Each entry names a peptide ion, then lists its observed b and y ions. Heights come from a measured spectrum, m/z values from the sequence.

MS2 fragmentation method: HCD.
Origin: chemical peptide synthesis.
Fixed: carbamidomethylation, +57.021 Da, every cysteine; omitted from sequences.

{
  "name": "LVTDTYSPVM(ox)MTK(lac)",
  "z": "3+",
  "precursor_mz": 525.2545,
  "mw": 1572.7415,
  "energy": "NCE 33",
  "mzs": [110.071, 213.160, 226.115, 314.207, 349.167, 429.234, 441.209, 522.741, 697.326, 794.379, 881.411, 1044.474],
  "intensities": [100, 8, 4, 4, 4, 11, 10, 7, 5, 5, 9, 8],
  "label": ["y1^2", "b2", "y3^2", "b3", "y5^2", "b4", "y7^2", "y8^2", "y5", "y6", "y7", "y8"]
}

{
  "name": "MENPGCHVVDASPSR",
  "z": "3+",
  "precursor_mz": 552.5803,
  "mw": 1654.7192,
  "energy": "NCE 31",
  "mzs": [175.119, 180.106, 261.090, 262.151, 375.133, 413.652, 446.236, 463.186, 484.251, 517.273, 564.267, 592.777, 605.753, 632.300, 641.304, 649.269, 689.238, 698.325, 731.368, 762.847, 826.297, 830.437, 925.365, 967.496, 1127.526, 1139.461, 1184.548, 1281.600],
  "intensities": [100, 1, 38, 7, 10, 1, 9, 5, 4, 51, 12, 10, 1, 26, 84, 1, 1, 26, 29, 6, 3, 17, 1, 11, 4, 1, 5, 3],
  "label": ["y1", "y3^2", "b2", "y2", "b3", "b7^2", "y4", "b8^2", "y9^2", "y5", "y10^2", "y11^2", "b11^2", "y6", "y12^2", "b12^2", "b6", "y13^2", "y7", "y14^2", "b7", "y8", "b8", "y9", "y10", "b10", "y11", "y12"]
}

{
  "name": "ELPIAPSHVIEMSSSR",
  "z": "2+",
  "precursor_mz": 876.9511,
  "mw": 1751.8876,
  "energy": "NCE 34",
  "mzs": [175.119, 243.134, 340.187, 436.215, 453.271, 523.258, 567.255, 615.301, 650.819, 696.298, 755.888, 809.382, 812.430, 908.451, 1045.510, 1132.542, 1229.594, 1300.631, 1413.715, 1510.768],
  "intensities": [14, 14, 8, 3, 3, 7, 9, 21, 26, 8, 33, 26, 2, 10, 9, 10, 100, 29, 7, 11],
  "label": ["y1", "b2", "b3", "y4", "b4", "y9^2", "y5", "y11^2", "y12^2", "y6", "y14^2", "y7", "y15^2", "y8", "y9", "y10", "y11", "y12", "y13", "y14"]
}

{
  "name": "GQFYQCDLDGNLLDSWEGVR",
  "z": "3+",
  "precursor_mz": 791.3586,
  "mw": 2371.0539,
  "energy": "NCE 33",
  "mzs": [175.119, 186.087, 274.187, 331.209, 333.156, 460.251, 646.331, 733.363, 784.308, 848.390, 899.335, 961.474, 1012.419, 1074.558],
  "intensities": [39, 35, 6, 25, 21, 11, 15, 55, 4, 100, 9, 64, 4, 9],
  "label": ["y1", "b2", "y2", "y3", "b3", "y4", "y5", "y6", "b6", "y7", "b7", "y8", "b8", "y9"]
}

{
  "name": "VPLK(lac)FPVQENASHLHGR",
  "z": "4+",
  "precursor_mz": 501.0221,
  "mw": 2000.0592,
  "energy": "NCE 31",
  "mzs": [175.119, 197.128, 232.140, 241.645, 255.668, 310.175, 310.213, 329.202, 353.691, 369.199, 377.729, 389.209, 427.263, 446.231, 448.897, 482.283, 497.920, 510.329, 510.752, 555.813, 574.781, 619.342, 624.316, 634.671, 648.353, 657.397, 672.842, 706.374, 746.376, 754.450, 777.411, 853.518, 891.454, 981.577, 1020.497],
  "intensities": [40, 15, 26, 6, 6, 13, 1, 8, 5, 33, 15, 13, 1, 26, 3, 37, 1, 17, 30, 2, 23, 14, 9, 3, 1, 100, 7, 23, 2, 1, 14, 7, 5, 1, 4],
  "label": ["y1", "b2", "y2", "y4^2", "b4^2", "y5^2", "b3", "b5^2", "y6^2", "y3", "b6^2", "y7^2", "b7^2", "y8^2", "y12^3", "y4", "y13^3", "b4", "y9^2", "b9^2", "y10^2", "y5", "y11^2", "y16^3", "b11^2", "b5", "y12^2", "y6", "y13^2", "b6", "y7", "b7", "y8", "b8", "y9"]
}

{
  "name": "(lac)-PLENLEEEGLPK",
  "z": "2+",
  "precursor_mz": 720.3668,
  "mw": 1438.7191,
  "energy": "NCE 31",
  "mzs": [147.113, 170.081, 244.166, 283.165, 357.250, 401.203, 412.208, 414.271, 457.745, 526.251, 543.314, 635.830, 639.335, 672.356, 768.377, 801.399, 897.420, 914.483, 1026.463, 1028.526, 1083.484, 1157.568, 1270.652, 1293.621],
  "intensities": [20, 100, 68, 37, 4, 1, 24, 8, 1, 7, 6, 1, 22, 11, 2, 32, 1, 14, 1, 25, 2, 5, 14, 1],
  "label": ["y1", "b1", "y2", "b2", "y3", "y7^2", "b3", "y4", "y8^2", "b4", "y5", "y11^2", "b5", "y6", "b6", "y7", "b7", "y8", "b8", "y9", "b9", "y10", "y11", "b11"]
}

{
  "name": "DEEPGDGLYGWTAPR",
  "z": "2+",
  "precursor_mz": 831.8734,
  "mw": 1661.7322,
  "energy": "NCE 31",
  "mzs": [175.119, 245.077, 272.172, 374.119, 444.257, 528.194, 630.336, 645.317, 687.357, 700.242, 850.421, 963.505, 976.389, 1020.526, 1033.411, 1135.553, 1192.575, 1289.627, 1418.670, 1547.713],
  "intensities": [31, 57, 60, 12, 34, 2, 18, 100, 66, 2, 51, 8, 4, 35, 1, 18, 23, 34, 2, 2],
  "label": ["y1", "b2", "y2", "b3", "y4", "b5", "y5", "y12^2", "y6", "b7", "y7", "y8", "b9", "y9", "b10", "y10", "y11", "y12", "y13", "y14"]
}

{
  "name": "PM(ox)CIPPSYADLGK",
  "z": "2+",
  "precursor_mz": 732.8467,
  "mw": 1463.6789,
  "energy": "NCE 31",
  "mzs": [147.113, 204.134, 245.095, 317.218, 432.245, 474.245, 503.282, 666.346, 712.316, 850.430, 947.483, 1060.567, 1318.581],
  "intensities": [19, 27, 35, 17, 8, 4, 6, 8, 2, 30, 100, 3, 2],
  "label": ["y1", "y2", "b2", "y3", "y4", "y9^2", "y5", "y6", "b6", "y8", "y9", "y10", "b12"]
}

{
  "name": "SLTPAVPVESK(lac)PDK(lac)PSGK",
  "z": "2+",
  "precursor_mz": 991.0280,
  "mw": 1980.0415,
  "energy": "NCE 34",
  "mzs": [147.113, 201.123, 291.166, 302.171, 388.219, 470.261, 569.329, 588.335, 706.867, 756.401, 800.415, 1000.531, 1087.563, 1216.606, 1412.727],
  "intensities": [4, 28, 5, 21, 43, 19, 7, 40, 19, 5, 100, 18, 17, 15, 90],
  "label": ["y1", "b2", "y3", "b3", "y4", "b5", "b6", "y5", "y12^2", "y13^2", "y7", "y8", "y9", "y10", "y12"]
}

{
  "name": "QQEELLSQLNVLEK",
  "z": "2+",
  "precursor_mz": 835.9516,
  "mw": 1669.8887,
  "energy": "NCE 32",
  "mzs": [147.113, 257.124, 276.155, 386.167, 389.239, 488.308, 515.210, 522.308, 602.351, 628.294, 715.435, 741.378, 843.493, 930.525, 956.468, 1043.609, 1156.694, 1282.664, 1285.736, 1414.779, 1542.837],
  "intensities": [100, 32, 51, 6, 64, 20, 9, 28, 35, 7, 13, 3, 20, 98, 2, 65, 17, 3, 13, 17, 2],
  "label": ["y1", "b2", "y2", "b3", "y3", "y4", "b4", "y9^2", "y5", "b5", "y6", "b6", "y7", "y8", "b8", "y9", "y10", "b11", "y11", "y12", "y13"]
}

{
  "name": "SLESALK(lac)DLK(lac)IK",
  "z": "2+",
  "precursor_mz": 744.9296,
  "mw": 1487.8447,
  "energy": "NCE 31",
  "mzs": [147.113, 201.123, 260.197, 330.166, 417.198, 460.313, 488.235, 501.316, 573.397, 580.350, 601.319, 688.424, 801.435, 888.540, 916.462, 1001.624, 1072.661, 1159.693, 1288.736],
  "intensities": [39, 100, 29, 27, 3, 35, 8, 4, 23, 2, 2, 81, 3, 89, 13, 60, 43, 49, 17],
  "label": ["y1", "b2", "y2", "b3", "b4", "y3", "b5", "y7^2", "y4", "y9^2", "b6", "y5", "b7", "y6", "b8", "y7", "y8", "y9", "y10"]
}